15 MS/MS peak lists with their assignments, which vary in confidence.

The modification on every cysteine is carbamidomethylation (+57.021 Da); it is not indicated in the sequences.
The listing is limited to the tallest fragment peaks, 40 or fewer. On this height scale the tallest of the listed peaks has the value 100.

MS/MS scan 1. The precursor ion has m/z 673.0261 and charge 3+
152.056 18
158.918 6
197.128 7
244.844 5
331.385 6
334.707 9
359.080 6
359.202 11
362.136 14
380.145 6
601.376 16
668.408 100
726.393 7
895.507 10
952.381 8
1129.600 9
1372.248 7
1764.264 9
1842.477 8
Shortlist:
1) IQEILEDDFFVPVIPSR (0.60)
2) none of these (0.40)
Measured neutral mass: 2016.056 Da
Ions assigned: 359.202 (y3 +PSR), 668.408 (y6 +PVI), 334.707 (y6^2+), 726.393 (b6), 197.128 (VP internal)

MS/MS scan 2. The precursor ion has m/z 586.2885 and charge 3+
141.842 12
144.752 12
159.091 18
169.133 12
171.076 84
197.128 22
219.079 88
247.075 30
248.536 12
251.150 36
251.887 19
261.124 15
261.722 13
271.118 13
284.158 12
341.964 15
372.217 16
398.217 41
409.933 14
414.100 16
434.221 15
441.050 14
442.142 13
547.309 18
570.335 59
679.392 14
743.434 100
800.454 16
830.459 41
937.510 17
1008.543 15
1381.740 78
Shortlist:
1) DMEPYLAHMVPGLQR (0.90)
Measured neutral mass: 1755.844 Da
Ions assigned: 570.335 (y5), 800.454 (y7 +MV), 937.510 (y8 +H), 1008.543 (y9 +A), 1381.740 (y12 +PYL), 247.075 (b2 +DM), 219.079 (a2)

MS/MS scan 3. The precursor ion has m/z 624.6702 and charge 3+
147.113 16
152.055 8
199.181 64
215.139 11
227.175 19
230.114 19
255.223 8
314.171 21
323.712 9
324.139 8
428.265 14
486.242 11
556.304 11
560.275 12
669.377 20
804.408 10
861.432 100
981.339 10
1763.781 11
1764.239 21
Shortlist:
1) LLEALELTQGGSAAIEEK (0.90)
Measured neutral mass: 1870.989 Da
Ions assigned: 147.113 (y1 +K), 804.408 (y8), 861.432 (y9 +G), 227.175 (b2 +LL), 669.377 (b6), 486.242 (y10-H2O^2+), 199.181 (a2), 215.139 (LT internal), 230.114 (TQ internal), 314.171 (LEA internal)

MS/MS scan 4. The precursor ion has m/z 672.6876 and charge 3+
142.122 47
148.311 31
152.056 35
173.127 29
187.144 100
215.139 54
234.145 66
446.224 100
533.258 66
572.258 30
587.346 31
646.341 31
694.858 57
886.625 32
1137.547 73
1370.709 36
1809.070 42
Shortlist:
1) ITVTDVHLICAFLSPDSK (0.90)
Measured neutral mass: 2015.041 Da
Ions assigned: 234.145 (y2 +SK), 446.224 (y4 +PD), 533.258 (y5 +S), 646.341 (y6 +L), 215.139 (b2 +IT), 1370.709 (b12), 187.144 (a2)

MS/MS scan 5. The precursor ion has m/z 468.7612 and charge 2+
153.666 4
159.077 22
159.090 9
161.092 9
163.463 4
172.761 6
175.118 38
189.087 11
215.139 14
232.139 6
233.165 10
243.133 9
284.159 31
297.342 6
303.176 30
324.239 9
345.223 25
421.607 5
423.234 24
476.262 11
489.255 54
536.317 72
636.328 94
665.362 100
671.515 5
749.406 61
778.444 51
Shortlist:
1) SAIELFTR (0.99)
Measured neutral mass: 935.508 Da
Ions assigned: 175.118 (y1 +R), 423.234 (y3 +FT), 536.317 (y4 +L), 665.362 (y5 +E), 778.444 (y6 +I), 159.077 (b2 +SA), 215.139 (IE-CO internal), 243.133 (IE internal)

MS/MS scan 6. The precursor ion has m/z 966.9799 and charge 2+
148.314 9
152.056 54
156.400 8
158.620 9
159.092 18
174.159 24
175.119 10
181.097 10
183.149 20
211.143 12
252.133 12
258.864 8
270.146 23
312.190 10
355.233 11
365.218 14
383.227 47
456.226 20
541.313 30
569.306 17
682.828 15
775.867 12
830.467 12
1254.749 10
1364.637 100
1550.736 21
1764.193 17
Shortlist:
1) LPTAWPNYCNLDVIEK (0.90)
Measured neutral mass: 1931.945 Da
Ions assigned: 1364.637 (y11), 682.828 (y11^2+), 1550.736 (y12 +W), 775.867 (y12^2+), 211.143 (b2 +LP), 312.190 (b3 +T), 383.227 (b4 +A), 569.306 (b5 +W), 365.218 (b4-H2O), 183.149 (a2), 355.233 (a4), 541.313 (a5), 252.133 (PTA-H2O internal), 270.146 (PTA internal), 456.226 (PTAW internal), 159.092 (imm W)

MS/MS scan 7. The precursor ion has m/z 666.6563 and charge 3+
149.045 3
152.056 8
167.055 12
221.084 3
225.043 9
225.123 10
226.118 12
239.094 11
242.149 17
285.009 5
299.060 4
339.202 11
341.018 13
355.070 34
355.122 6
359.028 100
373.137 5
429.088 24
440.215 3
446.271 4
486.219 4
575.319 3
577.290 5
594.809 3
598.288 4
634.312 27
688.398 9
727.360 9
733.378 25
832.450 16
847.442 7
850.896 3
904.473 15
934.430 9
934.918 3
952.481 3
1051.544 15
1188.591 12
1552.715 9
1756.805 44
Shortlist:
1) LQGFGFCHFTDLEGTLR (0.90)
Measured neutral mass: 1996.947 Da
Ions assigned: 446.271 (y4), 575.319 (y5 +E), 688.398 (y6 +L), 904.473 (y8 +TD), 1051.544 (y9 +F), 1188.591 (y10 +H), 594.809 (y10^2+), 1756.805 (y15), 242.149 (b2 +LQ), 1552.715 (b13), 934.430 (y16-NH3^2+), 225.123 (b2-NH3)

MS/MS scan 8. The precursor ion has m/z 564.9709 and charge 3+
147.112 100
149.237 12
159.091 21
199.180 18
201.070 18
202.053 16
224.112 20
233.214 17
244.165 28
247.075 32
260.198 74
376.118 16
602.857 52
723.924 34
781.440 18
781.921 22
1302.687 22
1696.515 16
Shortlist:
1) MDELGLFRGDSVILK (0.90)
Measured neutral mass: 1691.891 Da
Ions assigned: 147.112 (y1 +K), 260.198 (y2 +L), 602.857 (y11^2+), 723.924 (y13^2+ +EL), 781.440 (y14^2+ +D), 247.075 (b2 +MD), 376.118 (b3 +E)

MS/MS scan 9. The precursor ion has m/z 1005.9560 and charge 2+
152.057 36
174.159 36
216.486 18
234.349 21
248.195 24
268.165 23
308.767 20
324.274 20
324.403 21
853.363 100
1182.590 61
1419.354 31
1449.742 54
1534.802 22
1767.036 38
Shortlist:
1) SDDDEPGISLSQWATFSR (0.60)
2) none of these (0.40)
Measured neutral mass: 2009.897 Da
Ions assigned: 1182.590 (y10), 1449.742 (y13 +PGI), 268.165 (PGI internal)

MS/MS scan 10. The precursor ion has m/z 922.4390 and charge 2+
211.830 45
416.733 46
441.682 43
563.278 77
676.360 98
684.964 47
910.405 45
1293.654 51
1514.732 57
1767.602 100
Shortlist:
1) LSEGFNEEYVLSSNQK (0.60)
2) none of these (0.40)
Measured neutral mass: 1842.863 Da
Ions assigned: 563.278 (y5), 676.360 (y6 +L), 1514.732 (y13)

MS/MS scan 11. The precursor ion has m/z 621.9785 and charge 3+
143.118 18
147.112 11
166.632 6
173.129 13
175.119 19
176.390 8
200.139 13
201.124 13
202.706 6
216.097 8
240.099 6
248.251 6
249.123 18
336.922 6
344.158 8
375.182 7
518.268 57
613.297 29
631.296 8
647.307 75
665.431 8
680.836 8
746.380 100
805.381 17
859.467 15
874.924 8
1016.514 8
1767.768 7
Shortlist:
1) FEGSLQSQQLVEGQSAR (0.90)
Measured neutral mass: 1862.914 Da
Ions assigned: 175.119 (y1 +R), 518.268 (y5), 647.307 (y6 +E), 746.380 (y7 +V), 859.467 (y8 +L), 249.123 (a2), 173.129 (SL-CO internal), 201.124 (SL internal), 216.097 (QS internal), 344.158 (QSQ internal)

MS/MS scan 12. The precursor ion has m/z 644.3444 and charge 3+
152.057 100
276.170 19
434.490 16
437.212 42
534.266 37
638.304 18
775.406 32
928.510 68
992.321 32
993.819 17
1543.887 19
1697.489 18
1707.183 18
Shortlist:
1) HLADPLQVEPTENNLLK (0.90)
Measured neutral mass: 1930.011 Da
Ions assigned: 928.510 (y8), 437.212 (b4), 534.266 (b5 +P), 775.406 (b7 +LQ)

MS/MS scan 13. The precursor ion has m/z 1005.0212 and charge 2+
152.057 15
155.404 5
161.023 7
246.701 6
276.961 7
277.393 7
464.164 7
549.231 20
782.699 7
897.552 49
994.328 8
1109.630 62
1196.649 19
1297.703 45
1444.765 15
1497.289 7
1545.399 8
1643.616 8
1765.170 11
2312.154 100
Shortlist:
1) SAFTSAFTSPDPIVASAALR (0.90)
Measured neutral mass: 2008.028 Da
Ions assigned: 897.552 (y9), 1109.630 (y11 +PD), 1196.649 (y12 +S), 1297.703 (y13 +T), 1444.765 (y14 +F)

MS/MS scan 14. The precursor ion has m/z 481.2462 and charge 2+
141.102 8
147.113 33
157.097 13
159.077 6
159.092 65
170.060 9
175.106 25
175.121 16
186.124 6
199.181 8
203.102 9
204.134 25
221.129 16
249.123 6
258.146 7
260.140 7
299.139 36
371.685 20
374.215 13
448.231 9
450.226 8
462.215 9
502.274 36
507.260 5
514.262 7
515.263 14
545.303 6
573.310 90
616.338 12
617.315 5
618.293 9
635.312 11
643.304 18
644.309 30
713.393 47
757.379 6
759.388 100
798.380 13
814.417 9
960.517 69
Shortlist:
1) TTWAQAQR (0.99)
Measured neutral mass: 960.478 Da
Ions assigned: 175.121 (y1 +R), 374.215 (y3 +AQ), 502.274 (y4 +Q), 573.310 (y5 +A), 759.388 (y6 +W), 203.102 (b2 +TT), 371.685 (y6-NH3^2+), 175.106 (a2), 159.092 (imm W)

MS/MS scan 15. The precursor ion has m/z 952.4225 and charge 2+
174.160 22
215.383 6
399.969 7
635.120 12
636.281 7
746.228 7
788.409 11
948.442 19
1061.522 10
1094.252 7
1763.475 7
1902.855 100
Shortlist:
1) FSTGDDGYLCASPESVAK (0.60)
2) none of these (0.40)
Measured neutral mass: 1902.830 Da
Ions assigned: 788.409 (y8), 948.442 (y9 +C), 1061.522 (y10 +L)

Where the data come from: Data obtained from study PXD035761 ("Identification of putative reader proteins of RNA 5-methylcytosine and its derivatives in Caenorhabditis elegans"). The material is from Caenorhabditis elegans. Protease for the digest: trypsin. Measurements were performed with Q Exactive as the instrument. Fragment m/z values are singly charged equivalents where a charge could be assigned, and as recorded otherwise.